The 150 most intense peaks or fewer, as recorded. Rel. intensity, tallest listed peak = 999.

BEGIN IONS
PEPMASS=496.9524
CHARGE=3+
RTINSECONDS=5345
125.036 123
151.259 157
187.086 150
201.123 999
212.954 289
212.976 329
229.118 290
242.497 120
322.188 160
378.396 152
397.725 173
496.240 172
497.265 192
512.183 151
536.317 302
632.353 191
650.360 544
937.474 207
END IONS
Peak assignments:
m/z 201.123: a2
m/z 229.118: b2
m/z 322.188: y2
m/z 536.317: y4
m/z 632.353: y5-18
m/z 650.360: y5
Interpretation: DLAALELLNTLFR
Confidence in the match: highly likely
PTMs: none
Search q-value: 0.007
Protein match: MYB binding protein 1a (MYBBP1A, E1BKX3)
Observed mass: 1487.835 Da
Order not fixed by the main ion series: D1-L2, A3-L8, T10-L11, F12-R13

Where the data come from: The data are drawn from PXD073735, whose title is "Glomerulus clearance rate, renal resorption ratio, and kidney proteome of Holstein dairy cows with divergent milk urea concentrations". Sample origin: Bos taurus. Kidney cortex and medulla powder was lysed, separated by SDS-PAGE, and each lane cut into 10 slices for in-gel trypsin digestion. Peptides were run on EASY-nLC 1200 C18 nanoLC with a Q Exactive HF Orbitrap; slice data merged per animal. Conditions of this sample: strain: German Holstein; material: kidney cortex and medulla; medium: total mixed ration, 15% crude protein. Digestion was done with trypsin. Measurements were performed with Q Exactive HF as the instrument.